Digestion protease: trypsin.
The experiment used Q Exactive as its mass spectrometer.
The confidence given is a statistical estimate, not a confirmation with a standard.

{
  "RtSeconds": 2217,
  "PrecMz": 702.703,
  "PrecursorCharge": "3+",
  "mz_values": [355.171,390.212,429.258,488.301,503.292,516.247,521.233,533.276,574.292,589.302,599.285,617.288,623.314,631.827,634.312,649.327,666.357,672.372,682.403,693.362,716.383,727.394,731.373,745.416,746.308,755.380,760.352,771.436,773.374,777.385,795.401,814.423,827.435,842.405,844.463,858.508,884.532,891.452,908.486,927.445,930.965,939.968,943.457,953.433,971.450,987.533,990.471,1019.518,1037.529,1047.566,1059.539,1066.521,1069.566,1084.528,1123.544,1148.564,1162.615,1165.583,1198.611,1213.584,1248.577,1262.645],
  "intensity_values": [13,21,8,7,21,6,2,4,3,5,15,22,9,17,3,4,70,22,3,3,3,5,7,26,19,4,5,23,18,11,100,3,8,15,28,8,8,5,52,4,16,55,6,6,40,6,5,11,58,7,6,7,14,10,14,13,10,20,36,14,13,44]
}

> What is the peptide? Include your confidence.
VKPPSSFTPQEIEYLTNR (99%)

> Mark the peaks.
795.401: y6, 666.357: y5, 1037.529: y8, 939.968: y16^2, 908.486: y7, 1262.645: y10, 1198.611: b11, 844.463: b8, 503.292: y4, 390.212: y3, 1165.583: y9, 631.827: y10^2, 930.965: y16-H2O^2, 1069.566: b10, 1148.564: y9-NH3, 777.385: y6-H2O, 1019.518: y8-H2O, 623.314: y10-NH3^2, 827.435: b8-NH3, 516.247: int PPSSF, 891.452: y15^2, 760.352: int PQEIEY, 649.327: y5-NH3, 574.292: y9-H2O^2

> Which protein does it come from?
Malate dehydrogenase 2, peroxisomal (PMDH2, Q9ZP05), residues 230 to 247; number of other genes with the same peptide: 1.

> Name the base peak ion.
Peak m/z 795.401 -> y6: the last 6 residues (EYLTNR), charge 1+.

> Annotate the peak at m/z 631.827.
The m/z 631.827 peak is y10^2, meaning the last 10 residues (PQEIEYLTNR), charge 2+.